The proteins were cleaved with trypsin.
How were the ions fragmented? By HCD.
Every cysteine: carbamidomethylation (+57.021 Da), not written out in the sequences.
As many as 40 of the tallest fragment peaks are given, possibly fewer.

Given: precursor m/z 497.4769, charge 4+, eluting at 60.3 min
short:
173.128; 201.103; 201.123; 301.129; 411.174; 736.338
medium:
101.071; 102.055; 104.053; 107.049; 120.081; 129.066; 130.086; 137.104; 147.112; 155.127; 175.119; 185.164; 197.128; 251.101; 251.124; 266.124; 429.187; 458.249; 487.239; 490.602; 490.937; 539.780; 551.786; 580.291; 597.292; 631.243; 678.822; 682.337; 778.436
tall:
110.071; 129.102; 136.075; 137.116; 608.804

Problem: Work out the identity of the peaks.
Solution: immonium Q (101.071), immonium E (102.055), immonium H (110.071), y(1)-H2O (129.102), y(1)-NH3 (130.086), immonium Y (136.075), y(1) (147.112), internal-YS (251.101), b(2) (266.124), internal-YH (301.129), b(3)-H2O (411.174), b(3) (429.187), y(8)++ (458.249), y(9)++ (539.780), y(10)++ (597.292), b(5) (631.243), y(11)++ (678.822), y(12)++ (736.338), y(7) (778.436)

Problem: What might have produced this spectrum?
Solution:
- HQYSDYDYHSSSEKLK (prob. 0.99)

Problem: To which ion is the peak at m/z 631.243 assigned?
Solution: The peak at m/z 631.243 comes from b(5), that is, the first 5 residues (HQYSD), charge 1+.

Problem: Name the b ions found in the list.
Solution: b2, b3 and b5.